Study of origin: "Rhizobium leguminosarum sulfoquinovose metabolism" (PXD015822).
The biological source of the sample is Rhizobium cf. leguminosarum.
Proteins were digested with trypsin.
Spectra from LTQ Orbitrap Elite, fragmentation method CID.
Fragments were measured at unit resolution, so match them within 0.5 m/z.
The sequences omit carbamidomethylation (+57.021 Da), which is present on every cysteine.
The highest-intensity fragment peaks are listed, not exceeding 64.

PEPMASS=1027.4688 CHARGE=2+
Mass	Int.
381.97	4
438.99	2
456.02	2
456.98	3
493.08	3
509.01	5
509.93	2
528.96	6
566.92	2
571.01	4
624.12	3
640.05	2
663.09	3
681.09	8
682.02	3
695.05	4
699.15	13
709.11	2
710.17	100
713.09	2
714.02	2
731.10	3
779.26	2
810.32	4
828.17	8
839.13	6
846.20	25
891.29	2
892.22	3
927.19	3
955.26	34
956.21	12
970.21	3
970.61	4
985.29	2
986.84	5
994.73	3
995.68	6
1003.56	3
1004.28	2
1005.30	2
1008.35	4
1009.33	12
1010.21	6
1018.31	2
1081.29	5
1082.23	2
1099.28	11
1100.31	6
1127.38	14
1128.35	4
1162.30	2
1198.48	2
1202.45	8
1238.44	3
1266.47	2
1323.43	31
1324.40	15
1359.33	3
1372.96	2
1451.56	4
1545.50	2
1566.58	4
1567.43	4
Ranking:
  GGPFEDQPVTAPYADGNYR [confident]
Modified residues: none; Calculated monoisotopic mass: 2052.9177 Da; Cleavages seen: 9 of 18; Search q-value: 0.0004; Residues the ladder does not order: G1-E5, T10-A11, P12-Y13, G16-R19
Marked peaks: 509.01 y4, 624.12 y5, 695.05 y6, 955.26 y8, 1127.38 y10, 1323.43 y12, 1451.56 y13, 1566.58 y14, 731.10 b7, 828.17 b8, 927.19 b9, 1099.28 b11, 1359.33 b13, 1545.50 b15, 1008.35 y9-H2O, 1009.33 y9-NH3, 713.09 b7-H2O, 810.32 b8-H2O, 1081.29 b11-H2O, 1018.31 p-H2O²⁺, 509.93 y4+i, 956.21 y8+i, 1100.31 b11+i, 1128.35 y10+i, 1324.40 y12+i, 1567.43 y14+i